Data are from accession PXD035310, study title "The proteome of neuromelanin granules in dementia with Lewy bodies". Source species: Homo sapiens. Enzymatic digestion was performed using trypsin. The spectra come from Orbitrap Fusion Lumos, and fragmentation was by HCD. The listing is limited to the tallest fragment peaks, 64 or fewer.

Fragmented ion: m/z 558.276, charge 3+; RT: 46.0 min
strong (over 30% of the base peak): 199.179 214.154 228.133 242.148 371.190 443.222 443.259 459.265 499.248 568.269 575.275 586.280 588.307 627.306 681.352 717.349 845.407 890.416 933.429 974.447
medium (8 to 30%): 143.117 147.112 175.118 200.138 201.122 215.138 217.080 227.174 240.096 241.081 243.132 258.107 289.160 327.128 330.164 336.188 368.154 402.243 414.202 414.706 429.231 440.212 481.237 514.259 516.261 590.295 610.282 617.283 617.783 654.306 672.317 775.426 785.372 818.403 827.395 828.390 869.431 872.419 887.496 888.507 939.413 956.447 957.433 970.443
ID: (+57.02)-AIEQSIEQEEGLNR
Confidence: fair
Measured neutral mass: 1671.806 Da
Annotated peaks: 175.12 = y1+ +R, 289.16 = y2+ +N, 402.24 = y3+ +L, 459.27 = y4+ +G, 588.31 = y5+ +E, 717.35 = y6+ +E, 845.41 = y7+ +Q, 974.45 = y8+ +E, 242.15 = b2+ +(+57.02)-AI, 371.19 = b3+ +E, 499.25 = b4+ +Q, 586.28 = b5+ +S, 827.40 = y7-H2O+, 414.20 = y7-H2O++, 956.45 = y8-H2O+, 481.24 = b4-H2O+, 568.27 = b5-H2O+, 681.35 = b6-H2O+, 214.15 = a2+, 200.14 = internal LN-CO, 201.12 = internal SI, 215.14 = internal IE-CO, 228.13 = internal LN, 240.10 = internal EQ-H2O, 243.13 = internal IE, 258.11 = internal EQ, 330.16 = internal SIE